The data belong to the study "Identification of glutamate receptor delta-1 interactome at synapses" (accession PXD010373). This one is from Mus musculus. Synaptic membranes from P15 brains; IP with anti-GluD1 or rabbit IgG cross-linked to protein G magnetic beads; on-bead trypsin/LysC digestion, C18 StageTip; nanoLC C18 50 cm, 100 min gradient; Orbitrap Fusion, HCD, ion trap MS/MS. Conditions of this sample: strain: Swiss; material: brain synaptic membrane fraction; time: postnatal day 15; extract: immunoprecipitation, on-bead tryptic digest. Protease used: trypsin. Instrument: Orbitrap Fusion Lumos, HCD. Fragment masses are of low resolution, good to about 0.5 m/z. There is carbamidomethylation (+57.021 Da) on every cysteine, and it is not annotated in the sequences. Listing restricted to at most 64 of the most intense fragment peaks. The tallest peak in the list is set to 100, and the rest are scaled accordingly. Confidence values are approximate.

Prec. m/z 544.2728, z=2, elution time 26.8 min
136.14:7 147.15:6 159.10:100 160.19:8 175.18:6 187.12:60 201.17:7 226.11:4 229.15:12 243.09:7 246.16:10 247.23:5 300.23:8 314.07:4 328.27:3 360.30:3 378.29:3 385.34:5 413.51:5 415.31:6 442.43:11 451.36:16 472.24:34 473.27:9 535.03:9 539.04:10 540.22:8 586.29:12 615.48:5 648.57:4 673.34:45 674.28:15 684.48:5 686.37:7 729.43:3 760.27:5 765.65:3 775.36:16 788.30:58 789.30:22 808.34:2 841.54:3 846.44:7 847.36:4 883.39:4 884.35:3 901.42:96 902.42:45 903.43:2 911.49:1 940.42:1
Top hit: SVLDSNPEAR (firm, 99%)
PTMs: none
Error: +0.5 ppm
Observed mass: 1086.531 Da
Residues whose order the peaks leave open: S1-V2, P7-E8
Assignments:
* 159.10 = a2
* 901.42 = y8
* 187.12 = b2
* 788.30 = y7
* 673.34 = y6
* 902.42 = y8 M+1
* 472.24 = y4
* 789.30 = y7 M+1
* 451.36 = y8^2+
* 674.28 = y6 M+1
* 586.29 = y5
* 229.15 = y2-NH3
* 442.43 = y8-H2O^2+
* 246.16 = y2
* 535.03 = precursor-H2O^2+
* 473.27 = y4 M+1
* 300.23 = b3
* 415.31 = b4
* 175.18 = y1
* 883.39 = y8-H2O